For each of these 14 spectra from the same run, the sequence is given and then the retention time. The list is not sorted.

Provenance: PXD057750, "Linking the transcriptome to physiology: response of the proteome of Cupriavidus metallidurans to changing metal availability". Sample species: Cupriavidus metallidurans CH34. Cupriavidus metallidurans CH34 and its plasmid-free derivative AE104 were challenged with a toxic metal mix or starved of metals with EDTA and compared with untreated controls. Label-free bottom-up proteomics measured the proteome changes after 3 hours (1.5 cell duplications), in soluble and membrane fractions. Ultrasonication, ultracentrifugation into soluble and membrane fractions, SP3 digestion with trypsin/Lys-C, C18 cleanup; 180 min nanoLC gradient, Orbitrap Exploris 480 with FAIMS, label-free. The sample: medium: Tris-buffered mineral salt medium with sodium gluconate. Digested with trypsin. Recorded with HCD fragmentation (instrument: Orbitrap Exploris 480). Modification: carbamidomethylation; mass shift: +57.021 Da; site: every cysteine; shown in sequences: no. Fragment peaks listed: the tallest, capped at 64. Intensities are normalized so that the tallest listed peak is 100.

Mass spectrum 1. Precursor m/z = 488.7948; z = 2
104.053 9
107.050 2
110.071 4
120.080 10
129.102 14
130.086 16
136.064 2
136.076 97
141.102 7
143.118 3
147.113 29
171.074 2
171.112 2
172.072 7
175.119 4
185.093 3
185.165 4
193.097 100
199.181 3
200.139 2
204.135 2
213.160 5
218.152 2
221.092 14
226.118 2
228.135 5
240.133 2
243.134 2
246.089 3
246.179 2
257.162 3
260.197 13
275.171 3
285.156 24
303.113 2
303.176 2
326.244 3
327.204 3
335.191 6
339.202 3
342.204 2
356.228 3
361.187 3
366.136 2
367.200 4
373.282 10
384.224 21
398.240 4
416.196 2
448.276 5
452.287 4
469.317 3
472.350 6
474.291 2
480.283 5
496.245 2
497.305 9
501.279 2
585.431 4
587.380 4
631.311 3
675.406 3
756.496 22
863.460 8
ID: GYGNLVIIK
How sure: confident, 99%
Next best: -
Labelled peaks:
147.11: y1
260.20: y2
373.28: y3
472.35: y4
585.43: y5
756.50: y7
221.09: b2
129.10: y1-H2O
130.09: y1-NH3
193.10: a2
480.28: p-NH3++
172.07: internal GN
185.17: internal LV-CO
200.14: internal NL-CO
213.16: internal LV
228.14: internal NL
285.16: internal GNL
326.24: internal LVI
327.20: internal NLV
384.22: internal GNLV
136.08: immonium Y
Another precursor seems to contribute: LGMNIISTK (2+), giving b2 171.11, y3 335.19, b4 416.20, y4 448.28, y6 675.41, y8 863.46
RT: 75.2 min

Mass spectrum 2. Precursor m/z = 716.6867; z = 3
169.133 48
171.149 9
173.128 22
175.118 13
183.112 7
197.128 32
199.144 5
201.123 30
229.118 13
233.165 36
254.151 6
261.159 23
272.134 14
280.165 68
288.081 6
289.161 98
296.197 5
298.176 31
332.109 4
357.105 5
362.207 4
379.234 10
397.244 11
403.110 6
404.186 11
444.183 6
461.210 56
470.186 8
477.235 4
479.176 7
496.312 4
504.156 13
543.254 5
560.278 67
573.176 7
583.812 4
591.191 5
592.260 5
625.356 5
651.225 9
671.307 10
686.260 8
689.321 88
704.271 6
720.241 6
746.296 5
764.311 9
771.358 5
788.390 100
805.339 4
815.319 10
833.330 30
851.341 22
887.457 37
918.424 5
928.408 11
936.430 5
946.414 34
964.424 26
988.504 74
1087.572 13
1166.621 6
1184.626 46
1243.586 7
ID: IFTDDGDSIPVTVVEVGDNR
How sure: confident, 99%
Next best: -
Labelled peaks:
175.12: y1
289.16: y2
404.19: y3
461.21: y4
560.28: y5
689.32: y6
788.39: y7
887.46: y8
988.50: y9
1087.57: y10
1184.63: y11
261.16: b2
362.21: b3
477.24: b4
592.26: b5
764.31: b7
851.34: b8
964.42: b9
272.13: y2-NH3
444.18: y4-NH3
543.25: y5-NH3
671.31: y6-H2O
771.36: y7-NH3
1166.62: y11-H2O
583.81: y11-H2O++
746.30: b7-H2O
833.33: b8-H2O
946.41: b9-H2O
1243.59: b12-H2O
233.17: a2
936.43: a9
169.13: internal PV-CO
171.15: internal VV-CO
173.13: internal SI-CO
183.11: internal SI-H2O
197.13: internal PV
199.14: internal VV
201.12: internal SI
229.12: internal VE
280.17: internal SIP-H2O
288.08: internal DDG
298.18: internal SIP
332.11: internal TDD
397.24: internal SIPV
403.11: internal DDGD
479.18: internal FTDD
496.31: internal PVTVV
625.36: internal PVTVVE
RT: 109.6 min

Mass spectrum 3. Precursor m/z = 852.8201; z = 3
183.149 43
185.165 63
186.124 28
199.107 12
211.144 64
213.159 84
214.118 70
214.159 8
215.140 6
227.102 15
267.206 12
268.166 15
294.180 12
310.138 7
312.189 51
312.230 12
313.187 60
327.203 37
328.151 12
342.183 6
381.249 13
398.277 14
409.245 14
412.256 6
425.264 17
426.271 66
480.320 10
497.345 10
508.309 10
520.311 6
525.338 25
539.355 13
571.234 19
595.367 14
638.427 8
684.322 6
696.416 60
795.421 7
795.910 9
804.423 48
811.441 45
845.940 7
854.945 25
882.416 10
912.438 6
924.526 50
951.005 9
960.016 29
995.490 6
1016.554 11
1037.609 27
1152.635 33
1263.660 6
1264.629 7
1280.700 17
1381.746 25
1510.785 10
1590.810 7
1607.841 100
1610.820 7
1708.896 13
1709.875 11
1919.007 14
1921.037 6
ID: VLVNVLPLTPETQDIIDTGLLHR
How sure: confident, 99%
Next best: -
Labelled peaks:
425.26: y3
595.37: y5
696.42: y6
811.44: y7
924.53: y8
1037.61: y9
1152.64: y10
1280.70: y11
1381.75: y12
1510.79: y13
1607.84: y14
804.42: y14++
1708.90: y15
854.95: y15++
1919.01: y17
960.02: y17++
1016.55: y18++
213.16: b2
312.23: b3
426.27: b4
525.34: b5
638.43: b6
1263.66: y11-NH3
1590.81: y14-NH3
795.42: y14-H2O++
795.91: y14-NH3++
845.94: y15-H2O++
951.01: y17-H2O++
409.25: b4-NH3
508.31: b5-NH3
185.17: a2
398.28: a4
497.35: a5
183.15: internal LP-CO
186.12: internal VN-CO
199.11: internal TP
211.14: internal LP
214.12: internal VN
215.14: internal LT
227.10: internal PE
294.18: internal PLT-H2O
310.14: internal TPE-H2O
312.19: internal PLT
313.19: internal VNV
327.20: internal LVN
328.15: internal TPE
571.23: internal PETQD
684.32: internal PETQDI
RT: 150.4 min

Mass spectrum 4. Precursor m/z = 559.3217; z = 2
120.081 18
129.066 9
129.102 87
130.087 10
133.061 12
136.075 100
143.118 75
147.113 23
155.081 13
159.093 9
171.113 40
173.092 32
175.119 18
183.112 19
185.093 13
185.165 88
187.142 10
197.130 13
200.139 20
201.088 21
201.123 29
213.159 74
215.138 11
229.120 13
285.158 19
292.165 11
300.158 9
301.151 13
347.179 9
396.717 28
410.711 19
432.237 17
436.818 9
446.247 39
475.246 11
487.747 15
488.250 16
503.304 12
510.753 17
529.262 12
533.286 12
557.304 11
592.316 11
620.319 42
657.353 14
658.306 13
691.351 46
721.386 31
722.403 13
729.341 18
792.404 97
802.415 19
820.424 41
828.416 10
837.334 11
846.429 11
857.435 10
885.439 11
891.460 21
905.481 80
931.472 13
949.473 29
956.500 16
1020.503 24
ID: VLLTASGGPFR
How sure: confident, 99%
Next best: -
Labelled peaks:
175.12: y1
533.29: y5
620.32: y6
691.35: y7
792.40: y8
905.48: y9
213.16: b2
185.17: a2
120.08: immonium F
RT: 74.7 min

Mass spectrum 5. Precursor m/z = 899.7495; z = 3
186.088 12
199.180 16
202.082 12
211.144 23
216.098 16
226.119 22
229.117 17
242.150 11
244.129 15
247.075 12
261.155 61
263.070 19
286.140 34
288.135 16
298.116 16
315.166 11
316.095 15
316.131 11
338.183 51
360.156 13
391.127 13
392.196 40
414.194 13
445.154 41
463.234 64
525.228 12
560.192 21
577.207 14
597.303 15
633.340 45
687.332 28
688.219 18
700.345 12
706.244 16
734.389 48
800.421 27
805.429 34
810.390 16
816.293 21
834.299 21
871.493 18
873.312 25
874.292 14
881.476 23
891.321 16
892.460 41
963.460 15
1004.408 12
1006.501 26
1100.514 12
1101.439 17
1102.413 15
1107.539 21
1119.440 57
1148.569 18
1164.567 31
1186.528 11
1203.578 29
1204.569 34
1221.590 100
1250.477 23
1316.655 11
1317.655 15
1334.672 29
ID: EWM(+15.99)DQQGLDMLLGGTNSATGLAMNK
How sure: confident, 99%
Next best: -
Labelled peaks:
261.16: y2
392.20: y3
463.23: y4
633.34: y6
734.39: y7
805.43: y8
892.46: y9
1006.50: y10
1107.54: y11
1164.57: y12
1221.59: y13
1334.67: y14
316.13: b2
706.24: b5
834.30: b6
891.32: b7
1004.41: b8
1119.44: b9
1250.48: b10
244.13: y2-NH3
1203.58: y13-H2O
1204.57: y13-NH3
1316.66: y14-H2O
1317.66: y14-NH3
298.12: b2-H2O
445.15: b3-H2O
560.19: b4-H2O
816.29: b6-H2O
873.31: b7-H2O
874.29: b7-NH3
1101.44: b9-H2O
1102.41: b9-NH3
288.14: a2
186.09: internal QG
202.08: internal NS
216.10: internal TN
229.12: internal LD
242.15: internal GLA
247.08: internal DM
263.07: internal M(+15.99)D
286.14: internal GLD
360.16: internal LDM
391.13: internal M(+15.99)DQ
577.21: internal WM(+15.99)DQ
RT: 133.9 min

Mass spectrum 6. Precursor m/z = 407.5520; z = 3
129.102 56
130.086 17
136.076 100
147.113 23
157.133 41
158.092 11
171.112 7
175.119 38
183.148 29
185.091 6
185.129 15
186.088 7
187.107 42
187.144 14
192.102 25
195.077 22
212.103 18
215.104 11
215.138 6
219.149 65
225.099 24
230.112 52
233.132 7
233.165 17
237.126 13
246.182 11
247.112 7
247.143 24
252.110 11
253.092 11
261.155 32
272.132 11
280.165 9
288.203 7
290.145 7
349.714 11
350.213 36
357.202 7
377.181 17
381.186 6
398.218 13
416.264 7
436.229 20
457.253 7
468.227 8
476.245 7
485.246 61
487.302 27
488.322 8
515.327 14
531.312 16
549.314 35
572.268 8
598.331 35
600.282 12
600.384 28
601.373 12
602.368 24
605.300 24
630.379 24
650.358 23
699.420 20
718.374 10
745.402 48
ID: TQFVFISHNK
How sure: confident, 99%
Next best: -
Labelled peaks:
147.11: y1
261.16: y2
398.22: y3
485.25: y4
598.33: y5
745.40: y6
230.11: b2
377.18: b3
476.25: b4
129.10: y1-H2O
130.09: y1-NH3
381.19: y3-NH3
212.10: b2-H2O
RT: 51.1 min

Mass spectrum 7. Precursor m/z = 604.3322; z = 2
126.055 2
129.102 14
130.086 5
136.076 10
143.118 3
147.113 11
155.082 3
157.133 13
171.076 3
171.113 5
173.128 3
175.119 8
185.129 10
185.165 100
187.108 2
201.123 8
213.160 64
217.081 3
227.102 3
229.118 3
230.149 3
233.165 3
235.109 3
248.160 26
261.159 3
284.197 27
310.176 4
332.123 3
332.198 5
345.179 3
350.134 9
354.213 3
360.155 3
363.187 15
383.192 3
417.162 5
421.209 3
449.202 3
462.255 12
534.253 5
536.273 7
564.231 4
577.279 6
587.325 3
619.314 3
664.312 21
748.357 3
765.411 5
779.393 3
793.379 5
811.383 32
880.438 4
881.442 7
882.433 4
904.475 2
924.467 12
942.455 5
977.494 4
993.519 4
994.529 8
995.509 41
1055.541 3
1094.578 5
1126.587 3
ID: LVALFSDVDTK
How sure: confident, 99%
Next best: -
Labelled peaks:
147.11: y1
248.16: y2
363.19: y3
462.26: y4
577.28: y5
664.31: y6
811.38: y7
924.47: y8
995.51: y9
1094.58: y10
213.16: b2
284.20: b3
129.10: y1-H2O
130.09: y1-NH3
230.15: y2-H2O
345.18: y3-H2O
793.38: y7-H2O
977.49: y9-H2O
185.17: a2
143.12: internal VA-CO
157.13: internal AL-CO
171.11: internal VA
185.13: internal AL
217.08: internal DT
233.17: internal LF-CO
235.11: internal FS
261.16: internal LF
332.12: internal FSD-H2O
332.20: internal ALF
350.13: internal FSD
417.16: internal SDVD
449.20: internal FSDV
RT: 89.7 min

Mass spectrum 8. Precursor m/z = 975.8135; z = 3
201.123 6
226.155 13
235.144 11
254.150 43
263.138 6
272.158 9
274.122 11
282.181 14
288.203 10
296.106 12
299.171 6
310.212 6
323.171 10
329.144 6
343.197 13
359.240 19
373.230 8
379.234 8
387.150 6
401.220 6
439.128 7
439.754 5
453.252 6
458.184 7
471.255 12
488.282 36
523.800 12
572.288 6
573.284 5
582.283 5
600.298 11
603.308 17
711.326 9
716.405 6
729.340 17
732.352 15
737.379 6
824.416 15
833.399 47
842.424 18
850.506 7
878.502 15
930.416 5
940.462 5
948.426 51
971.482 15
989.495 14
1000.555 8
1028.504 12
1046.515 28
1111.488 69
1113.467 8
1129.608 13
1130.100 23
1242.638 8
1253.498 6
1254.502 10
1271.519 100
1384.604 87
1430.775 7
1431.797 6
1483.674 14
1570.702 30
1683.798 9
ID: ATVAQEEIFGPVLSVICYDTEDEAIR
How sure: confident, 99%
Next best: -
Labelled peaks:
288.20: y2
359.24: y3
488.28: y4
603.31: y5
732.35: y6
833.40: y7
948.43: y8
1111.49: y9
1271.52: y10
1384.60: y11
1483.67: y12
1570.70: y13
1683.80: y14
940.46: y16++
272.16: b3
343.20: b4
471.26: b5
600.30: b6
729.34: b7
842.42: b8
989.50: b9
1046.52: b10
1242.64: b12
930.42: y8-H2O
1253.50: y10-H2O
1254.50: y10-NH3
254.15: b3-H2O
582.28: b6-H2O
711.33: b7-H2O
824.42: b8-H2O
971.48: b9-H2O
1028.50: b10-H2O
201.12: internal TV
274.12: internal IC
299.17: internal VAQ
310.21: internal PVL
329.14: internal AQE
387.15: internal QEE
401.22: internal FGPV
439.13: internal CYD
RT: 161.7 min

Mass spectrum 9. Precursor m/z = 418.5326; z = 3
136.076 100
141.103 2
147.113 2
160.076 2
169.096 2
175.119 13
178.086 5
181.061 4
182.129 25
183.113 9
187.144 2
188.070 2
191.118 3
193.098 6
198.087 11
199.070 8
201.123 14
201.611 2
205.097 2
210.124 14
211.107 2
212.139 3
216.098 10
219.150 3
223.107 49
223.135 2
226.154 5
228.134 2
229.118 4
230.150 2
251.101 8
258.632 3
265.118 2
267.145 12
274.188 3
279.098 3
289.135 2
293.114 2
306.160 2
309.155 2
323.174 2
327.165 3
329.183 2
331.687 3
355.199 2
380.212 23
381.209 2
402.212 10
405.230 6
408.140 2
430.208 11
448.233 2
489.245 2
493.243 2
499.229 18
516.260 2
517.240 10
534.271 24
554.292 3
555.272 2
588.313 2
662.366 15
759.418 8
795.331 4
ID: SYEDPKEVMR
How sure: confident, 99%
Next best: -
Labelled peaks:
175.12: y1
306.16: y2
405.23: y3
534.27: y4
662.37: y5
331.69: y5++
759.42: y6
380.21: y6++
251.10: b2
289.14: y2-NH3
516.26: y4-H2O
517.24: y4-NH3
258.63: y4-H2O++
323.17: y5-NH3++
493.24: y8-H2O++
223.11: a2
201.12: internal EV-CO
211.11: internal EV-H2O
226.15: internal PK
229.12: internal EV
265.12: internal YE-CO
293.11: internal YE
355.20: internal PKE
408.14: internal YED
136.08: immonium Y
RT: 33.3 min

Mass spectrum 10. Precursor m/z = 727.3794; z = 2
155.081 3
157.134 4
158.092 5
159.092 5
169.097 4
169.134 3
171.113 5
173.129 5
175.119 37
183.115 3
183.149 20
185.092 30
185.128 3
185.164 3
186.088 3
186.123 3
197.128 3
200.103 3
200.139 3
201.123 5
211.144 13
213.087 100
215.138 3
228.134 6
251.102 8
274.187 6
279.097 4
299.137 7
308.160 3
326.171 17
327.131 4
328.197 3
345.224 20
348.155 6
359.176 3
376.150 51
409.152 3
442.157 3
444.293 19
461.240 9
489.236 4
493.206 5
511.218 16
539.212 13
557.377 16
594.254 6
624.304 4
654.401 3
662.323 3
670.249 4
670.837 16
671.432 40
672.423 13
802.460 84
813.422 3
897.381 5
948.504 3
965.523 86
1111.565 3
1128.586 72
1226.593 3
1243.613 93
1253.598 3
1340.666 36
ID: IPDYYMNLVAVR
How sure: confident, 99%
Next best: -
Labelled peaks:
175.12: y1
274.19: y2
345.22: y3
444.29: y4
557.38: y5
802.46: y7
965.52: y8
1128.59: y9
1243.61: y10
1340.67: y11
670.84: y11++
211.14: b2
326.17: b3
489.24: b4
897.38: b7
158.09: y1-NH3
328.20: y3-NH3
948.50: y8-NH3
1111.57: y9-NH3
1226.59: y10-NH3
662.32: y11-NH3++
308.16: b3-H2O
183.15: a2
461.24: a4
171.11: internal VA
185.09: internal PD-CO
200.14: internal NL-CO
213.09: internal PD
228.13: internal NL
251.10: internal DY-CO
279.10: internal DY
299.14: internal YY-CO
327.13: internal YY
359.18: internal MNL
376.15: internal PDY
409.15: internal YMN
539.21: internal PDYY
670.25: internal PDYYM
RT: 112.3 min

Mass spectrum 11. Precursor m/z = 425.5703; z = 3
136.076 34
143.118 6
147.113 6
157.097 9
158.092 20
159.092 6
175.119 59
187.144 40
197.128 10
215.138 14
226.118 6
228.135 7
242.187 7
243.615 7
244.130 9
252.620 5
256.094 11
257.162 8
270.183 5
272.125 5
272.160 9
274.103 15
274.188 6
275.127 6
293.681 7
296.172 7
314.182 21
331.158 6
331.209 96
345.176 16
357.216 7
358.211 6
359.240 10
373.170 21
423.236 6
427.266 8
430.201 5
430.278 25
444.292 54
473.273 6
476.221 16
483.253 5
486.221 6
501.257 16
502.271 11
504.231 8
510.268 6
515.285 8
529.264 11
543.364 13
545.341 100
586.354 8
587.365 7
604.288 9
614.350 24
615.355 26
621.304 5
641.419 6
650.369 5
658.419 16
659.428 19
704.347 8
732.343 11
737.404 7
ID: RGFDAGQIAALR
How sure: confident, 99%
Next best: -
Labelled peaks:
175.12: y1
359.24: y3
430.28: y4
543.36: y5
476.22: b4
604.29: b6
732.34: b7
158.09: y1-NH3
704.35: a7
Another precursor seems to contribute: IKDTGVITLGVR (3+), giving b2 242.19, y2 274.19, y3 331.21, b3 357.22, y4 444.29, b5 515.29, y5 545.34, b6 614.35
RT: 65.3 min

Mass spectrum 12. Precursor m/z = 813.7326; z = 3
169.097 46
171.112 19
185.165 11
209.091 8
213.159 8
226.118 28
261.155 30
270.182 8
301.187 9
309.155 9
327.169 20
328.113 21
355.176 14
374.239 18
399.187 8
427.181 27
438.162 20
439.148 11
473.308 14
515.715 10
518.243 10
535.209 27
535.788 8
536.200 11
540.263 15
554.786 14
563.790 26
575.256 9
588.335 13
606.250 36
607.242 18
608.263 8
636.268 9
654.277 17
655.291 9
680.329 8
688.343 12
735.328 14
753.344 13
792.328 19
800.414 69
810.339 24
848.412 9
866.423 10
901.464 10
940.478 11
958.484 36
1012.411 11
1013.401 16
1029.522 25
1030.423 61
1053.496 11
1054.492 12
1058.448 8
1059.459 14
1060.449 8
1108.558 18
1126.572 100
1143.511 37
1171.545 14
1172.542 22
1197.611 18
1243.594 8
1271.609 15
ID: EPNDPAWYGLVAPAGTPDDVINK
How sure: confident, 99%
Next best: -
Labelled peaks:
261.16: y2
374.24: y3
473.31: y4
588.34: y5
800.41: y7
901.46: y8
958.48: y9
1029.52: y10
1126.57: y11
563.79: y11++
1197.61: y12
810.34: b7
1030.42: b9
1143.51: b10
940.48: y9-H2O
1108.56: y11-H2O
554.79: y11-H2O++
209.09: b2-H2O
438.16: b4-H2O
439.15: b4-NH3
535.21: b5-H2O
536.20: b5-NH3
606.25: b6-H2O
792.33: b7-H2O
1012.41: b9-H2O
1013.40: b9-NH3
169.10: internal PA
171.11: internal GL
185.17: internal LV-CO
213.16: internal LV
226.12: internal PAG
270.18: internal GLV
327.17: internal PAGT
328.11: internal PDD
355.18: internal PAW
427.18: internal PDDV
518.24: internal PAWY
540.26: internal PDDVI
688.34: internal PAWYGL
RT: 119.6 min

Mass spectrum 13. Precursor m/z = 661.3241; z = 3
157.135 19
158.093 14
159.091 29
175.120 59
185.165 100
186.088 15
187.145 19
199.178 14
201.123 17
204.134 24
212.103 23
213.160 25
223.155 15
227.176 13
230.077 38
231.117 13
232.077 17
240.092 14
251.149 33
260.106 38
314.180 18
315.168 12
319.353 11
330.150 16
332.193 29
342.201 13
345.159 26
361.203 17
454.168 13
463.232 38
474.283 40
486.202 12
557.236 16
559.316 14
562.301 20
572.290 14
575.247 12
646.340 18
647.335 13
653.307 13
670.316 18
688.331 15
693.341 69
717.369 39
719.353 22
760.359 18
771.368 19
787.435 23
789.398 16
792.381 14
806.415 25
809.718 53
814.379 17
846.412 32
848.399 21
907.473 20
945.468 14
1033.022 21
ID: ETLCALMQQTIMVMQGK
How sure: confident, 99%
Next best: -
Labelled peaks:
204.13: y2
332.19: y3
463.23: y4
562.30: y5
693.34: y6
806.42: y7
907.47: y8
575.25: b5
688.33: b6
314.18: y3-H2O
315.17: y3-NH3
789.40: y7-NH3
486.20: b4-H2O
557.24: b5-H2O
670.32: b6-H2O
345.16: internal LCA
RT: 159.1 min

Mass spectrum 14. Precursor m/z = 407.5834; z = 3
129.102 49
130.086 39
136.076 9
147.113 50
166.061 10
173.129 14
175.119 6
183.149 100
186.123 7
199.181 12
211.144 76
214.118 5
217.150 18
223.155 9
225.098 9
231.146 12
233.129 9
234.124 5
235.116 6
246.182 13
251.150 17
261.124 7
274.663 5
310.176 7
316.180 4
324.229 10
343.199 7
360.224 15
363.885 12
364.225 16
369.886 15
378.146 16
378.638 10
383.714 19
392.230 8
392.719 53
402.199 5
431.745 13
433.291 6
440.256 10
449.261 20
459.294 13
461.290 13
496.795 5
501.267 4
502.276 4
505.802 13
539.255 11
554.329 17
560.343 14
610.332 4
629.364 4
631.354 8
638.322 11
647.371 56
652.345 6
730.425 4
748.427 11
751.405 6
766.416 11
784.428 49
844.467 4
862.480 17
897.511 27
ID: LPIIHSTVNVK
How sure: confident, 99%
Next best: -
Labelled peaks:
147.11: y1
246.18: y2
360.22: y3
459.29: y4
560.34: y5
647.37: y6
784.43: y7
392.72: y7++
897.51: y8
449.26: y8++
505.80: y9++
554.33: y10++
369.89: y10+++
211.14: b2
324.23: b3
129.10: y1-H2O
130.09: y1-NH3
343.20: y3-NH3
629.36: y6-H2O
766.42: y7-H2O
383.71: y7-H2O++
440.26: y8-H2O++
496.80: y9-H2O++
183.15: a2
186.12: internal VN-CO
214.12: internal VN
223.16: internal IH-CO
225.10: internal HS
251.15: internal IH
402.20: internal STVN
461.29: internal PIIH
RT: 56.0 min